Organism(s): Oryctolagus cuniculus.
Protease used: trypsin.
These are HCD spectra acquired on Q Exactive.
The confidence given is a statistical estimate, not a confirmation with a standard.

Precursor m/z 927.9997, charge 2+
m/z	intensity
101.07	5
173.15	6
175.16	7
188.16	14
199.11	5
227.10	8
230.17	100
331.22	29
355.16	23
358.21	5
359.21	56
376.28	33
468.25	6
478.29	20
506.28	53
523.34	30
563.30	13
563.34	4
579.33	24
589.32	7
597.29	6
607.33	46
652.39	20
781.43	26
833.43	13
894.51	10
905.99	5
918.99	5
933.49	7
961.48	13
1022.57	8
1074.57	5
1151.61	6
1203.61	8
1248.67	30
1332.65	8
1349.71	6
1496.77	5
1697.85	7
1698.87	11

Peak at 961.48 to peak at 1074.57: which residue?
Gap: 113.09 | Match: leucine or isoleucine (L/I) | Residue mass: 113.08

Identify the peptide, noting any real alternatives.
(+229.16)-EFTPEQIEEFK(+229.16) - 0.99

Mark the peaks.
{"230.17": "cleaved tag", "359.21": "b1", "506.28": "b2", "607.33": "b3", "376.28": "y1", "523.34": "y2", "1248.67": "y8", "331.22": "a1", "781.43": "y4", "579.33": "a3", "355.16": "int PEQ", "652.39": "y3", "478.29": "a2", "961.48": "b6", "833.43": "b5", "894.51": "y5", "227.10": "int PE", "1022.57": "y6", "1203.61": "b8", "1332.65": "b9", "589.32": "b3-H2O", "933.49": "a6", "468.25": "int PEQI", "1349.71": "y9", "1151.61": "y7", "597.29": "int PEQIE", "101.07": "imm Q", "1074.57": "b7", "918.99": "precursor-H2O(2+)", "199.11": "int TP"}

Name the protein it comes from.
Myosin light chain 3 (MYL3, A0A5F9C659), residues 114 to 124.

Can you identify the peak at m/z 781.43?
Peak m/z 781.43 -> y4: the last 4 residues (EEFK), charge 1+.